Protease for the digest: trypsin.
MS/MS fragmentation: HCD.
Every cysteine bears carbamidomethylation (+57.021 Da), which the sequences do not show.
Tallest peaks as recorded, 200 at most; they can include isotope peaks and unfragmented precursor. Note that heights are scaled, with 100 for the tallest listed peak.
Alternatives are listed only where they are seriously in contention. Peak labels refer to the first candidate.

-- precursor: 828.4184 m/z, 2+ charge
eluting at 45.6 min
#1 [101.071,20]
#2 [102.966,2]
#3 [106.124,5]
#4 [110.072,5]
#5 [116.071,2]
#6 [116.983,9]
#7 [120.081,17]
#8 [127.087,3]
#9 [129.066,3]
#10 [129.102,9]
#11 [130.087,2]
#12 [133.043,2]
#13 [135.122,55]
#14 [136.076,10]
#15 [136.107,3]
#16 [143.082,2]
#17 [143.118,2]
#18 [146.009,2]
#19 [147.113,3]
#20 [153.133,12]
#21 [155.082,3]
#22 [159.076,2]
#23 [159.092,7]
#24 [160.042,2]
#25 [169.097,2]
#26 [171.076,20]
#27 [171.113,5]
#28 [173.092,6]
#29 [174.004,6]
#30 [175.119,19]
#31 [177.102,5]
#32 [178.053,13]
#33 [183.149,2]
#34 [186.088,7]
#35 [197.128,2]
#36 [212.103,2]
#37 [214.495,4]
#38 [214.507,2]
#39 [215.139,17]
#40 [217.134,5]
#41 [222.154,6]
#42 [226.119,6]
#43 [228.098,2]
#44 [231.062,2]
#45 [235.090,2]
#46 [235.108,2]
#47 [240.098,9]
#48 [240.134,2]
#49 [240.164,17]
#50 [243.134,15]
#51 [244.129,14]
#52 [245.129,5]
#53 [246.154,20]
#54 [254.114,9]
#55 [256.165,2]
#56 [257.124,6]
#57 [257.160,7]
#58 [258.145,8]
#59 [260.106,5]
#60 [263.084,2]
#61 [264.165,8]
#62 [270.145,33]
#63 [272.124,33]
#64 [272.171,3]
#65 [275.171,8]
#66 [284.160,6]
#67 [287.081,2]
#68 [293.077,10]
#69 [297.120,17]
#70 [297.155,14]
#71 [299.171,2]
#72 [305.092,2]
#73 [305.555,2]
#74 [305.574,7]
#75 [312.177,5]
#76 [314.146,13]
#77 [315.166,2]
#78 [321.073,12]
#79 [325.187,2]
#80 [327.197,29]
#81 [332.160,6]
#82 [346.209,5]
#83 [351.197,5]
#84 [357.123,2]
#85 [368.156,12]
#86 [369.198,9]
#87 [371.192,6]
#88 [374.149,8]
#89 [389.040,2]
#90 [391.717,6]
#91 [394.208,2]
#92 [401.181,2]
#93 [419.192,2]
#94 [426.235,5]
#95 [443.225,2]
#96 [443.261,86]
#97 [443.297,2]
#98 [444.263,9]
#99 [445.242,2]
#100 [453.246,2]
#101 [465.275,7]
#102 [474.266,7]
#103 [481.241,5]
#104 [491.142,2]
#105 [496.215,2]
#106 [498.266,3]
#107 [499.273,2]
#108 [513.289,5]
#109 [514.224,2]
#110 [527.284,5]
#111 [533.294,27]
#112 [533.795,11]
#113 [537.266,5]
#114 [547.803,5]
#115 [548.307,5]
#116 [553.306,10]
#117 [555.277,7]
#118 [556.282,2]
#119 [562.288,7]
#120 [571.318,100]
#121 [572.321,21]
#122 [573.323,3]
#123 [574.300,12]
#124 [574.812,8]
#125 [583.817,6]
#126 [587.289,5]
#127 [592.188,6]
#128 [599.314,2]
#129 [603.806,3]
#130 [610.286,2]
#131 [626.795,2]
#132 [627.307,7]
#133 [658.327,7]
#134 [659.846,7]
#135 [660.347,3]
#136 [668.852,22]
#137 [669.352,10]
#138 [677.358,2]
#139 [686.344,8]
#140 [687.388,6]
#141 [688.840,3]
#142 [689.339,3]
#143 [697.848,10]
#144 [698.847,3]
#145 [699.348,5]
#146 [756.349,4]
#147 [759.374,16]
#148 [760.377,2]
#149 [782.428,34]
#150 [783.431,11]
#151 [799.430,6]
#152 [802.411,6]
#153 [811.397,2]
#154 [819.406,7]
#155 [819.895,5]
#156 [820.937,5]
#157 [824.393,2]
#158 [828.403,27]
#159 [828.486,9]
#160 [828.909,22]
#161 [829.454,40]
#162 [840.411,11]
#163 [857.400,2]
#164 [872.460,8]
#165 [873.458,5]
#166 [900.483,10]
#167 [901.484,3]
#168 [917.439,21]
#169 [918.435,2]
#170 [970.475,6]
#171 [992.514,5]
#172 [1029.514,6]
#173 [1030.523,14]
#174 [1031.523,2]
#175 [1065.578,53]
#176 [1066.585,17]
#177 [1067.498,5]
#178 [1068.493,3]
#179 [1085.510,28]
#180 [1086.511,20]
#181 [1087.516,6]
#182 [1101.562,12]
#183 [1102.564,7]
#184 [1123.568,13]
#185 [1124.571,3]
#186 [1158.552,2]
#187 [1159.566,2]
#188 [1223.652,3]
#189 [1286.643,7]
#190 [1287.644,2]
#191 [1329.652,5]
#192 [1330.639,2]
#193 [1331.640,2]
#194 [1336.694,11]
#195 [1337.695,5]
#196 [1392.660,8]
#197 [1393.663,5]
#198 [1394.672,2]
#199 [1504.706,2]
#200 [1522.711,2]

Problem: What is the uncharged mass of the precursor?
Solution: 1654.822 Da, obtained as 2 × (m/z − 1.00728).

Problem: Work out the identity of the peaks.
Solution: Imm-F at 120.08 | y1-H2O at 135.12 | y1-NH3 at 136.11 | y1 at 153.13 | y2-H2O at 222.15 | y2 at 240.16 | b2-H2O at 246.15 | b2 at 264.17 | int PFS-H2O at 314.15 | y3 at 327.20 | int PFS at 332.16 | b3 at 351.20 | int PFSS at 419.19 | y4 at 474.27 | b4-NH3 at 481.24 | b4 at 498.27 | b4+i at 499.27 | y5-H2O at 553.31 | y5 at 571.32 | y5+i at 572.32 | y5+2i at 573.32 | a5 at 599.31 | b5-NH3 at 610.29 | b5 at 627.31 | y6 at 686.34 | b6 at 756.35 | y7 at 799.43 | parent-H2O(2+) at 819.41 | parent-NH3(2+) at 819.90 | parent(2+) at 828.40 | parent(2+)+i at 828.91 | b7 at 857.40 | y8 at 900.48 | y8+i at 901.48 | b8 at 970.48 | y9 at 1029.51 | b9-H2O at 1067.50 | b9-H2O+i at 1068.49 | b9 at 1085.51 | b9+i at 1086.51 | b9+2i at 1087.52 | y10 at 1158.55 | y10+i at 1159.57 | y12 at 1392.66 | y12+i at 1393.66 | y12+2i at 1394.67

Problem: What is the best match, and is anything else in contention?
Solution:
- K(+6.02)ESFEETLDPFSSK(+6.02) | fairly high

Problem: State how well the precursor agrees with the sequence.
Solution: Expected m/z 828.4137; deviation +5.6 ppm.

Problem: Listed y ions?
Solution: y1, y2, y3, y4, y5, y6, y7, y8, y9, y10 and y12.

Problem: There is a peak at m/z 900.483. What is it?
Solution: m/z 900.483 is identified as y8, representing the last 8 residues (TLDPFSSK), charge 1+.

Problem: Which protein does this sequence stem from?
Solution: Coagulation factor XIII A chain (F13a1, Q8BH61), residues 571 to 584.